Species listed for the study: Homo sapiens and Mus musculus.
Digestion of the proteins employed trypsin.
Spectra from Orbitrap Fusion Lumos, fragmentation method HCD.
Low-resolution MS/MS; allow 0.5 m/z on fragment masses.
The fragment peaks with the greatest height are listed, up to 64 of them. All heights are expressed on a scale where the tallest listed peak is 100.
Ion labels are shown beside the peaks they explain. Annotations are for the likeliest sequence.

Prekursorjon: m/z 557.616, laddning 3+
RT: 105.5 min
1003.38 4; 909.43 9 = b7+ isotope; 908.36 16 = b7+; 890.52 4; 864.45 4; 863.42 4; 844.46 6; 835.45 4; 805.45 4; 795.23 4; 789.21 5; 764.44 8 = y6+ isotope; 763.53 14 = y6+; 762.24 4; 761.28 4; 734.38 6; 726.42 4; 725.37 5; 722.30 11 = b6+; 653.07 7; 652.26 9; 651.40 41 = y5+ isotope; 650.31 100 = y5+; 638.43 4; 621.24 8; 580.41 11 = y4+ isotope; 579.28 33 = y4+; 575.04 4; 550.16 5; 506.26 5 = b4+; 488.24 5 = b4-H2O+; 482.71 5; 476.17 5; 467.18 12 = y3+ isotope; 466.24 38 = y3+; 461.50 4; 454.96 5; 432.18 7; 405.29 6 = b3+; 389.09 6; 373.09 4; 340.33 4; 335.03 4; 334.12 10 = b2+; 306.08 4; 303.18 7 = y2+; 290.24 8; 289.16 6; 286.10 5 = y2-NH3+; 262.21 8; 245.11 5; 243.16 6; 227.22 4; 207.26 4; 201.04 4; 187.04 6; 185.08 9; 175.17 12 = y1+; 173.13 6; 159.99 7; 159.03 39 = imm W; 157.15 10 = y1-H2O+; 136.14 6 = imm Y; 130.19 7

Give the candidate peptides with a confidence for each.
WFATTDWIAIYQR
Assignment confidence: confident